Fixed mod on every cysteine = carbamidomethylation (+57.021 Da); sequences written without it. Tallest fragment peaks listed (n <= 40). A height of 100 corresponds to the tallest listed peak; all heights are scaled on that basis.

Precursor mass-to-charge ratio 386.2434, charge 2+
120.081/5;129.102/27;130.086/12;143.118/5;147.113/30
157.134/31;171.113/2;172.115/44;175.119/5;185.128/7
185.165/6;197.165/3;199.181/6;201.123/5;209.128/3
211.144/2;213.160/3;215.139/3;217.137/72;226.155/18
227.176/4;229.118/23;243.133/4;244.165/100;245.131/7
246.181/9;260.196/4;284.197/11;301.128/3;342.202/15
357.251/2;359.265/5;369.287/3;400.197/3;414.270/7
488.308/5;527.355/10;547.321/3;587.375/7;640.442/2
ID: MLLLGPK (confidence 0.95)
Mods: none
Calculated monoisotopic mass: 770.4724 Da
Bonds covered: 5 of 6
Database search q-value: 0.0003
Neutral mass: 770.472 Da
Matched peaks: y2 at 244.165; a2 at 217.137; y1 at 147.113; y1-H2O at 129.102; y2-H2O at 226.155; y1-NH3 at 130.086; LLG internal at 284.197; y5 at 527.355; b2 at 245.131; y4 at 414.270; LL-CO internal at 199.181; LG-CO internal at 143.118; LL internal at 227.176; LG internal at 171.113; y6 at 640.442

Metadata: Protein digestion was performed with trypsin. Instrument used: Q Exactive.